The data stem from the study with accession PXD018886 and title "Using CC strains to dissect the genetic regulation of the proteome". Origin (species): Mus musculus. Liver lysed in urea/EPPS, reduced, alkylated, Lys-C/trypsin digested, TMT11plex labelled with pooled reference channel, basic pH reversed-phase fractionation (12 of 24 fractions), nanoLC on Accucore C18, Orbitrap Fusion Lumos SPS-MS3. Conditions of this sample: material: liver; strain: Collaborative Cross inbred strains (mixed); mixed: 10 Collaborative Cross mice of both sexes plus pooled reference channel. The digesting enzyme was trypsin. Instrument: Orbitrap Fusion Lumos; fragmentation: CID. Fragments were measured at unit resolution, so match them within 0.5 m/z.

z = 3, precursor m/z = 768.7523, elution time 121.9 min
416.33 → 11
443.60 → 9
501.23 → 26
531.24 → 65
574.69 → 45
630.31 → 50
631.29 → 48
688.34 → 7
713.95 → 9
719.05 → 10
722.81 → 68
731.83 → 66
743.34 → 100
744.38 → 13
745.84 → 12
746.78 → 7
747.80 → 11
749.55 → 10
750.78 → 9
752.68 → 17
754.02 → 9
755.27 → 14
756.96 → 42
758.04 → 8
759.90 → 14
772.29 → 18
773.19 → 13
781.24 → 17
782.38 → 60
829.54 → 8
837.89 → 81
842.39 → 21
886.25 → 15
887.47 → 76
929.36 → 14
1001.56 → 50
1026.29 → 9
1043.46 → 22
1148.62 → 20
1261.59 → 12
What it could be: {"(+229.16)-AQESQIDFLNSVIVDLQR": "99%"}
Elemental formula: C98[13C]4H167N26[15N]O33
Explained intensity: 69%
Bond coverage: 10 of 17
From protein: CAP-Gly domain-containing linker protein 1 (Clip1, Q922J3)
Species: Mus musculus
Precursor neutral mass: 2303.235 Da
Order taken from the database: A1-I6, L16-R18
Peak labels: y3 = 416.33, b7++ = 501.23, y4 = 531.24, y5 = 630.31, b10++ = 688.34, b11-H2O++ = 722.81, b11++ = 731.83, y6 = 743.34, y6 M+1 = 744.38, b5-H2O = 755.27, b12-H2O++ = 772.29, b12++ = 781.24, b13++ = 837.89, y7 = 842.39, b6 = 886.25, b14++ = 887.47, y8 = 929.36, b16++ or b7 = 1001.56, y9 = 1043.46, b8 = 1148.62, b9 = 1261.59